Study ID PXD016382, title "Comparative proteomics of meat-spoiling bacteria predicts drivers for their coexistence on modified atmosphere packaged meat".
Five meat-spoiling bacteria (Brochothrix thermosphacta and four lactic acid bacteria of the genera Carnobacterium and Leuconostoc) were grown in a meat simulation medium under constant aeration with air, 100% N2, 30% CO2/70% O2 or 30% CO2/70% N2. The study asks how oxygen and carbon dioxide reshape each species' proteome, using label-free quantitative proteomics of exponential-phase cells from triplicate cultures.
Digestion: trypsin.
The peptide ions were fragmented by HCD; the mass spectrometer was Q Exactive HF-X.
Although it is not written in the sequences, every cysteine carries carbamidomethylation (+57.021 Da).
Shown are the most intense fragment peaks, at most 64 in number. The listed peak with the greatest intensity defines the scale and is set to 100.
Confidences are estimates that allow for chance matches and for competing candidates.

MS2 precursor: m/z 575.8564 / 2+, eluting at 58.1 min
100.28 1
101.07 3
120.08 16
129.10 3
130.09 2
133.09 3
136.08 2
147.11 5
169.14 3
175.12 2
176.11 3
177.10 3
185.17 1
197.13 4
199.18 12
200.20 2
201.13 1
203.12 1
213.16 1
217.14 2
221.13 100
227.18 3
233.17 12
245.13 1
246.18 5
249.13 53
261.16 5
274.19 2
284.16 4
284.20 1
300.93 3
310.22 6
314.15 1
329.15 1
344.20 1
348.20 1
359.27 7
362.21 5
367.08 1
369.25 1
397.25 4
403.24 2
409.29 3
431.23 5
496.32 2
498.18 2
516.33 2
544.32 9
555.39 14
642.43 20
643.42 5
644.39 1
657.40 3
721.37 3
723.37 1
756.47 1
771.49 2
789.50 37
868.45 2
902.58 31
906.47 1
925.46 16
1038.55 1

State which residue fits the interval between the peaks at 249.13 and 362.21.
The spacing comes out at 113.08. That corresponds to leucine or isoleucine (L/I), residue mass 113.08.

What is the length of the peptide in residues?
Residues: 10.

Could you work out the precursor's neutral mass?
1149.698 Da = 2 × (m/z − 1.00728).

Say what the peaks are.
- 147.11: y1
- 246.18: y2
- 359.27: y3
- 555.39: y5
- 642.43: y6
- 789.50: y7
- 902.58: y8
- 249.13: b2
- 362.21: b3
- 129.10: y1-H2O
- 130.09: y1-NH3
- 771.49: y7-H2O
- 516.33: y9-H2O 2+
- 344.20: b3-H2O
- 221.13: a2
- 169.14: int. PV-CO
- 185.17: int. VI-CO
- 197.13: int. PV
- 213.16: int. VI
- 233.17: int. FI-CO
- 261.16: int. FI
- 284.16: int. SPV
- 310.22: int. PVI
- 348.20: int. IFS
- 397.25: int. SPVI
- 409.29: int. PVIV
- 431.23: int. FSPV
- 120.08: immonium F

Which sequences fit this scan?
TFIFSPVIVK
Certainty: confident

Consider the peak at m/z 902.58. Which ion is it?
The ion at m/z 902.58 is y8, corresponding to the last 8 residues (IFSPVIVK), charge 1+.

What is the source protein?
Signal peptidase I (lepB, A0AAW9JU86, Carnobacterium maltaromaticum), residues 37 to 46.

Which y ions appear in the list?
y1, y2, y3, y5, y6, y7 and y8.

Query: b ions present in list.
b2 and b3.